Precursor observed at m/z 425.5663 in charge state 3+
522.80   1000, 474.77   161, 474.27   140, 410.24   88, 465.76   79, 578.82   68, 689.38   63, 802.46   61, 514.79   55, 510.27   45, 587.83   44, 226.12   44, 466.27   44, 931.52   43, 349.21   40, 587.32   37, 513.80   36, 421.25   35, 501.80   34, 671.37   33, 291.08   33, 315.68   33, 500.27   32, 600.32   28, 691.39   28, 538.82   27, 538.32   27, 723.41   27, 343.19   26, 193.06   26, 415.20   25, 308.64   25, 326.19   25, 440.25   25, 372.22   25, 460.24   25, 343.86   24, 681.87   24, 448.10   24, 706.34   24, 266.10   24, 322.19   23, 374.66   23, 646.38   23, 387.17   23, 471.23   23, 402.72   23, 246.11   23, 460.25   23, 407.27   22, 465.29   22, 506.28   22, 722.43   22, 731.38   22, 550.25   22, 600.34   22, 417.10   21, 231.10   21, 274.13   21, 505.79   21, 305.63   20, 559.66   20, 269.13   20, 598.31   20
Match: TEPQLERVFR
Estimated probability: 99%
Modifications: none | Formula: C56H91N17O17 | Precursor mass error: -0.6 ppm | Explained intensity: 60% | Protein match: NADPH-dependent aldehyde reductase 1, chloroplastic-like (LOC101505375, A0A1S2YP40) | Residues: 147-156 | Taxon: Cicer arietinum | Peptide ends: one end was not made by the enzyme | Residues whose order the peaks leave open: L5-R7, F9-R10
Assignments: 226.12 [PQ internal], 231.10 [b2], 322.19 [y2], 410.24 [y6++], 421.25 [y3], 465.76 [y7-NH3++], 474.27 [y7++], 474.77 [y7++ 13C], 513.80 [y8-H2O++], 522.80 [y8++], 578.82 [y9-NH3++], 587.32 [y9++], 587.83 [y9++ 13C], 689.38 [y5-NH3], 723.41 [PQLERV internal], 802.46 [y6-NH3]

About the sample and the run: The mass spectrometer used for acquisition was timsTOF Pro.